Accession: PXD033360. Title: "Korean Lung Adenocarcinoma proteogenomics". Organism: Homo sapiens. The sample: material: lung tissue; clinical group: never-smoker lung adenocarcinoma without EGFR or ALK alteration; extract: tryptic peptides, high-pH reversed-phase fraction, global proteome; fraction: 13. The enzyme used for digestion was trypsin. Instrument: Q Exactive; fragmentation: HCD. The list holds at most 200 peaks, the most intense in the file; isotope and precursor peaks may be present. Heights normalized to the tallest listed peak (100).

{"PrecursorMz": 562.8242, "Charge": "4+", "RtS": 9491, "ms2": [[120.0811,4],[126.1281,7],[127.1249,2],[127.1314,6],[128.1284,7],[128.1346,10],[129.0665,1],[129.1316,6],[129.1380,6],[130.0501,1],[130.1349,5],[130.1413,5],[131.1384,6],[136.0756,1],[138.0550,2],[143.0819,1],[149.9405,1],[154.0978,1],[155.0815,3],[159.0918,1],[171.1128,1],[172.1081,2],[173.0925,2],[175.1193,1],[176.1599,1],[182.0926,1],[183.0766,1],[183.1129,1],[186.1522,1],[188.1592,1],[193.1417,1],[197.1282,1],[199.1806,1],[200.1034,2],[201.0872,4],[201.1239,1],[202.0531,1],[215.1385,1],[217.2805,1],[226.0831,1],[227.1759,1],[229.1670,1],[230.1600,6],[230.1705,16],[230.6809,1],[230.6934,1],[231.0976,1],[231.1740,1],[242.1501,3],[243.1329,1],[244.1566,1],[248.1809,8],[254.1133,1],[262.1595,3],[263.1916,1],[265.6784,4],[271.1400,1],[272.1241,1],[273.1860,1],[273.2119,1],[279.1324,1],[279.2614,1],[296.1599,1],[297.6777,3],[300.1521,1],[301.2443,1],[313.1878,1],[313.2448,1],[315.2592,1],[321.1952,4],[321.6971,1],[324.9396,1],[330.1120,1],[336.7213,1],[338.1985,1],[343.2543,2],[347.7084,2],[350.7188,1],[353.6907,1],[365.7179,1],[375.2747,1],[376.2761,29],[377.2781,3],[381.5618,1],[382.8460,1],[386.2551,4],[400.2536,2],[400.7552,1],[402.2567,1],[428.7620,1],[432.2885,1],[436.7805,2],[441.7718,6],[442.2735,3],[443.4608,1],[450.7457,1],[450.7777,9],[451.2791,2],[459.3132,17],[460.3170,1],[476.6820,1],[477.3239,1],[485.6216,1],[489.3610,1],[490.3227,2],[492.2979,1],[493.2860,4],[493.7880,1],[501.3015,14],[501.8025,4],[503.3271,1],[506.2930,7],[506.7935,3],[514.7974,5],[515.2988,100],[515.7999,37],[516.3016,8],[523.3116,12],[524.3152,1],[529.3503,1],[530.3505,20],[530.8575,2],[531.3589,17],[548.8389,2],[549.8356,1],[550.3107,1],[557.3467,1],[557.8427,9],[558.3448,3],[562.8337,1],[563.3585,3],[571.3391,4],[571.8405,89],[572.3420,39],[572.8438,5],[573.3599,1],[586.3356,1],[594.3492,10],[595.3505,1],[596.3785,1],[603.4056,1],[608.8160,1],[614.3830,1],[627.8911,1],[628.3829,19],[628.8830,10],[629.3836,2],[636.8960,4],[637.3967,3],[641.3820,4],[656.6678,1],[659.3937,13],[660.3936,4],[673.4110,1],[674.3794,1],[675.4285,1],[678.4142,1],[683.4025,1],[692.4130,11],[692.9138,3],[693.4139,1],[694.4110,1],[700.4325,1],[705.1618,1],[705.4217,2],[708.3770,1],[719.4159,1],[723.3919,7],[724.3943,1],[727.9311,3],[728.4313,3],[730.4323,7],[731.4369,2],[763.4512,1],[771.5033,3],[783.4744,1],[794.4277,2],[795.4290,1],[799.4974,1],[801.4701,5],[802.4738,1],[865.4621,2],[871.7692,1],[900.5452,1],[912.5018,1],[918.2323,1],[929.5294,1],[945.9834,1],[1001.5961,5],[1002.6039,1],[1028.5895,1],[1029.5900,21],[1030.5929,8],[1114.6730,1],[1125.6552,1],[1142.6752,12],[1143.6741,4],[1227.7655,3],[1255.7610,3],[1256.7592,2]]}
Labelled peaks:
- 376.2761: y1+
- 523.3116: y2+
- 262.1595: y2++
- 594.3492: y3+
- 297.6777: y3++
- 723.3919: y4+
- 794.4277: y5+
- 865.4621: y6+
- 700.4325: b5+
- 350.7188: b5++
- 799.4974: b6+
- 400.2536: b6++
- 900.5452: b7+
- 450.7777: b7++
- 1029.5900: b8+
- 515.2988: b8++
- 1142.6752: b9+
- 571.8405: b9++
- 1255.7610: b10+
- 628.3829: b10++
- 692.4130: b11++
- 727.9311: b12++
- 763.4512: b13++
- 459.3132: y2-CH4SO+
- 230.1600: y2-CH4SO++
- 530.3505: y3-CH4SO+
- 265.6784: y3-CH4SO++
- 659.3937: y4-CH4SO+
- 730.4323: y5-CH4SO+
- 801.4701: y6-CH4SO+
- 929.5294: y7-CH4SO+
- 596.3785: b4-NH3+
- 683.4025: b5-NH3+
- 441.7718: b7-H2O++
- 1125.6552: b9-NH3+
- 719.4159: b12-NH3++
- 771.5033: a6+
- 1001.5961: a8+
- 1114.6730: a9+
- 1227.7655: a10+
- 129.0665: int. AG
- 143.0819: int. AA
- 171.1128: int. VA
- 172.1081: int. QA-CO
- 173.0925: int. AE-CO
- 183.0766: int. AE-H2O
- 183.1129: int. VT-H2O
- 199.1806: int. LI-CO
- 200.1034: int. QA
- 201.0872: int. AE
- 201.1239: int. VT
- 215.1385: int. EL-CO
- 227.1759: int. LI
- 231.0976: int. TE
- 242.1501: int. IQ
- 243.1329: int. EL
- 254.1133: int. AAE-H2O
- 271.1400: int. QAA
- 272.1241: int. AAE
- 313.1878: int. IQA
- 230.1705: intact tag
- 126.1281: tag reporter
- 127.1249: tag reporter
- 127.1314: tag reporter
- 128.1284: tag reporter
- 128.1346: tag reporter
- 129.1316: tag reporter
- 129.1380: tag reporter
- 130.1349: tag reporter
- 130.1413: tag reporter
- 131.1384: tag reporter
- 377.2781: y1+ isotope
- 400.7552: b6++ isotope
- 442.2735: b7-H2O++ isotope
- 451.2791: b7++ isotope
- 460.3170: y2-CH4SO+ isotope
- 515.7999: b8++ isotope
- 516.3016: b8++ 2nd isotope
- 524.3152: y2+ isotope
- 572.3420: b9++ isotope
- 572.8438: b9++ 2nd isotope
- 595.3505: y3+ isotope
- 628.8830: b10++ isotope
- 629.3836: b10++ 2nd isotope
- 660.3936: y4-CH4SO+ isotope
- 692.9138: b11++ isotope
- 693.4139: b11++ 2nd isotope
- 724.3943: y4+ isotope
- 728.4313: b12++ isotope
- 731.4369: y5-CH4SO+ isotope
- 795.4290: y5+ isotope
- 802.4738: y6-CH4SO+ isotope
- 1002.6039: a8+ isotope
- 1030.5929: b8+ isotope
- 1143.6741: b9+ isotope
- 1256.7592: b10+ isotope
ID: (tmt)-RVAGSVTELIQAAEAM(ox)K(tmt) (confident, 99%)
Mods: a TMT 6/10/11-plex tag on the N-terminus, oxidation on M16 and a TMT 6/10/11-plex tag on K17; Elemental formula: C91[13C]8H172N24[15N]2O30S; Calculated monoisotopic mass: 2247.2662 Da; Explained intensity: 79%; Cleavages seen: 12 of 16; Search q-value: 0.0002; Taxon: Homo sapiens; Observed mass: 2247.268 Da; Order taken from the database: R1-S5